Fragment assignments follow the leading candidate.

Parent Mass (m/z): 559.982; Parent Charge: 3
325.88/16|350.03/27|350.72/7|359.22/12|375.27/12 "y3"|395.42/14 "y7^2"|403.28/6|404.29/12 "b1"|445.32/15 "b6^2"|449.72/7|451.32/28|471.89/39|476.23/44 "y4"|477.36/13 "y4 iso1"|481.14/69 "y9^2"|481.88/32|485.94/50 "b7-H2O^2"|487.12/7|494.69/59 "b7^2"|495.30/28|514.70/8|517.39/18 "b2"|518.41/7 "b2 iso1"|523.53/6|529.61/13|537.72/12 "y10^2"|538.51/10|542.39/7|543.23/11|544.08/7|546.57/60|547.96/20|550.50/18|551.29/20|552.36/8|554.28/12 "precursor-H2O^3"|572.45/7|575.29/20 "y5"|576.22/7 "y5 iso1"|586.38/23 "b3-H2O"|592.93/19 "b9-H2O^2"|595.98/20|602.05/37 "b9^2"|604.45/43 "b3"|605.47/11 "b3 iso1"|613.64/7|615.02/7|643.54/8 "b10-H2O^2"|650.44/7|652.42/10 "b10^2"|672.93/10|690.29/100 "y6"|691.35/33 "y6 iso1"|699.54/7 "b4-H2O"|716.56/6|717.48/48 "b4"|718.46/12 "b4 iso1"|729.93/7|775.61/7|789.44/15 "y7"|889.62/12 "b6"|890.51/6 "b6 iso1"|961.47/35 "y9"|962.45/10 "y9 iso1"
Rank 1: (tmtpro)-VLSIN(deam)GVDVTEAR [0.90]
Modifications: a TMTpro tag on the N-terminus and deamidation on N5 | Formula: C66[13C]7H125N17[15N]2O25 | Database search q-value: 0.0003 | Protein: Protein scribble homolog (SCRIB, Q14160) | Residues: 915-927 | Species: Homo sapiens | Stretches of unproven order: N5-G6, E11-R13

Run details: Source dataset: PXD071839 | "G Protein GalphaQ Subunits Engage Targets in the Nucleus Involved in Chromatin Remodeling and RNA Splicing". Material from Homo sapiens was analysed. Proteolysis: trypsin. The instrument in this experiment was Orbitrap Fusion; ions were fragmented by CID. Fragment tolerance: 0.5 m/z.